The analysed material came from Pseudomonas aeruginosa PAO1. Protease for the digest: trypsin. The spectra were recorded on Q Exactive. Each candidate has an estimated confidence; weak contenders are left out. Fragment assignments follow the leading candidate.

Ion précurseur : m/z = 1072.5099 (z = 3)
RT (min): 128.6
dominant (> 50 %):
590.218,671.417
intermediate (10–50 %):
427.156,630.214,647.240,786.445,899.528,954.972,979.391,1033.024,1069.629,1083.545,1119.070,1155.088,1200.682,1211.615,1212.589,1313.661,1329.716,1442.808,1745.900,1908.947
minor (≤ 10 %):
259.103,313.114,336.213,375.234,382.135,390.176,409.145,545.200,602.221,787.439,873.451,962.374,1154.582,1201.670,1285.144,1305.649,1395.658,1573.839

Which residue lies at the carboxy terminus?
R (arginine).

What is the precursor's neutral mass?
3214.508 Da, where the mass equals 3 times (m/z − 1.00728).

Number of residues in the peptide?
Residues: 31.

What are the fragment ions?
375.234 y3, 671.417 y6, 336.213 y6++, 786.445 y7, 899.528 y8, 1069.629 y10, 1200.682 y11, 1329.716 y12, 1442.808 y13, 1573.839 y14, 1745.900 y16, 873.451 y16++, 1908.947 y17, 954.972 y17++, 1033.024 y19++, 1083.545 y20++, 1119.070 y21++, 1154.582 y22++, 1211.615 y23++, 1285.144 y24++, 1313.661 y25++, 313.114 b4, 427.156 b5, 590.218 b6, 647.240 b7, 979.391 b10, 409.145 b5-H2O, 630.214 b7-NH3, 962.374 b10-NH3, 259.103 internal-SGN, 390.176 internal-GFNA

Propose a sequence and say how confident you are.
(pyro)-QGSGNYGFNAATGVYGDMIEMGILDPAKVTR
ID confidence: 99%
Next best: nothing close

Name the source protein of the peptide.
Chaperonin GroEL (groEL, P30718), residues 471 to 501.